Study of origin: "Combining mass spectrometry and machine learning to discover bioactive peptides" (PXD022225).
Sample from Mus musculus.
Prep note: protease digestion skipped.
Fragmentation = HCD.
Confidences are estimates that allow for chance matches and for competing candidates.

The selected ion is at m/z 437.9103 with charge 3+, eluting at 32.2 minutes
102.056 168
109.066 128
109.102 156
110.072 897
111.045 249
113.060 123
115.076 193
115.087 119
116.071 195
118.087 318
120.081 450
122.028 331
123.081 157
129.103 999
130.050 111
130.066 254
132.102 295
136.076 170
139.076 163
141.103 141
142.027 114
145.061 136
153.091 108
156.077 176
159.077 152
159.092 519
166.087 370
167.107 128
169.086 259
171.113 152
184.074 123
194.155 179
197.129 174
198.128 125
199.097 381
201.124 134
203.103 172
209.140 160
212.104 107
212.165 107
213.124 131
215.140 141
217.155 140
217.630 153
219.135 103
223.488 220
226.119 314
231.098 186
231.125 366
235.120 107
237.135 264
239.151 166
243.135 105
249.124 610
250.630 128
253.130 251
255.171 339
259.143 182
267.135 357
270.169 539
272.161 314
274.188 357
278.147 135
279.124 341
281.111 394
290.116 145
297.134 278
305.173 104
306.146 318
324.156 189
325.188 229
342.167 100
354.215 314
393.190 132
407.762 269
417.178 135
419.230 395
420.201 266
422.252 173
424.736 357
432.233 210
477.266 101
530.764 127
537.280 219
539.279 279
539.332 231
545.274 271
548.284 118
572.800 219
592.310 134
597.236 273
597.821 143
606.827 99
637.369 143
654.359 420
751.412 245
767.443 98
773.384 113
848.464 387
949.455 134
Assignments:
102.056 imm E
110.072 imm H
118.087 y1
159.092 imm W
213.124 b2-NH3
217.155 y2
270.169 y5++
342.167 b3-NH3
354.215 y3
417.178 int. TEW
422.252 int. GKHV
432.233 precursor-NH3+++
477.266 y8++
539.279 b9-H2O++
539.332 y5
545.274 b4
548.284 b9++
592.310 y10++
597.821 b10++
654.359 y6
767.443 y7
773.384 b6
Likeliest peptide: KTEWLDGKHVV
Certainty: very high, 99%
Error: +8.2 ppm | Share of listed intensity explained: 24% | Bond coverage: 8 of 10 | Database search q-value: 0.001 | Neutral mass: 1310.709 Da